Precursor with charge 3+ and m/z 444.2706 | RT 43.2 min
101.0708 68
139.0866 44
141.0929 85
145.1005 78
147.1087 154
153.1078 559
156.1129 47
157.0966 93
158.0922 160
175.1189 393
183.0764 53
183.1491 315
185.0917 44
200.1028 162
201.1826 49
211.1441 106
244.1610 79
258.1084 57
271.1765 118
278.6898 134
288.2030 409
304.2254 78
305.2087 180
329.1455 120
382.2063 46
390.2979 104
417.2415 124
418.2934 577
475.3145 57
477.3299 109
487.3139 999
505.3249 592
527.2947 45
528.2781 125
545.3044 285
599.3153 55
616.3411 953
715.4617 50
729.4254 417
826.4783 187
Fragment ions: y1 at 175.1189, y2 at 288.2030, y3 at 417.2415, y4 at 545.3044, y5 at 616.3411, y6 at 729.4254, y7 at 826.4783, b1 at 418.2934, b2 at 505.3249, b4 at 715.4617, y1-NH3 at 158.0922, y2-NH3 at 271.1765, y4-H2O at 527.2947, y4-NH3 at 528.2781, y5-NH3 at 599.3153, b2-H2O at 487.3139, a1 at 390.2979, a2 at 477.3299, internal-SP-CO at 157.0966, internal-PL-CO at 183.1491, internal-SP at 185.0917, internal-AQ at 200.1028, internal-PL at 211.1441, internal-QE at 258.1084, internal-AQE at 329.1455, Q immonium at 101.0708
Peptide matches:
* (+304.21)-LSPLAQELR	99%
Chemical formula: C52[13C]7H103N16[15N]O17; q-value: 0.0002; Precursor neutral mass: 1329.790 Da

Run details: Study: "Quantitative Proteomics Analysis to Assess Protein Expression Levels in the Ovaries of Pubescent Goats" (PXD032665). The sample was taken from Capra hircus. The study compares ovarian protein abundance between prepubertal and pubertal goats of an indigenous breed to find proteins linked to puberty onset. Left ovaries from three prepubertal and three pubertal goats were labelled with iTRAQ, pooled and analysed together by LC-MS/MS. The sample was digested using trypsin. The instrument used was Q Exactive HF.